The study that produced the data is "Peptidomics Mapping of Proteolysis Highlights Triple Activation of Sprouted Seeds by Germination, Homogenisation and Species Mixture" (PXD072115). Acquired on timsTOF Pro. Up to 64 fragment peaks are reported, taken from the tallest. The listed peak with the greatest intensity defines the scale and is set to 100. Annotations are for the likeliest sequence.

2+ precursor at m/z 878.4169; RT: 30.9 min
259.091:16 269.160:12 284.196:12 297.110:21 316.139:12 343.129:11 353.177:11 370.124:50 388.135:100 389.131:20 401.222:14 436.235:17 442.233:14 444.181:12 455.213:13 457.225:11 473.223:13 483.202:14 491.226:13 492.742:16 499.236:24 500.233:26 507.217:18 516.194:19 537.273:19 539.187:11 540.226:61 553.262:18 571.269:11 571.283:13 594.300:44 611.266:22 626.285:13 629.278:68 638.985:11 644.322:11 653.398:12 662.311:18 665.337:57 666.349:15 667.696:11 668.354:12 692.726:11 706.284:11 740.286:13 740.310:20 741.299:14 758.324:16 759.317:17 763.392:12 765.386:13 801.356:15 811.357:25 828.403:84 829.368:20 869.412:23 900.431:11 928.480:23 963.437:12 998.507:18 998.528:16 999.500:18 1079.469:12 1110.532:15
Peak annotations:
- b2, 259.091
- b3-18, 370.124
- b3, 388.135
- y3, 436.235
- b4-18, 483.202
- y4, 537.273
- b5-18, 540.226
- y5, 594.300
- b6-18, 611.266
- b6, 629.278
- y6, 665.337
- b7-18, 740.310
- b7, 758.324
- b8-18, 811.357
- y7, 828.403
- b8, 829.368
- parent-18^2, 869.412
- y9, 998.507
- y10-17, 1110.532
Top hit: EEELGAEAVYAGTNFR
Estimated confidence: confident
Calculated monoisotopic mass: 1754.8111 Da | Precursor mass error: +4.6 ppm | Explained intensity: 52% | Cleavages seen: 10 of 15 | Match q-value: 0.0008 | Protein: phosphopyruvate hydratase (LOC101497047, A0A3Q7XWI9) | Residues: 423-438 | Taxon: Cicer arietinum | Cleavage: one end was not made by the enzyme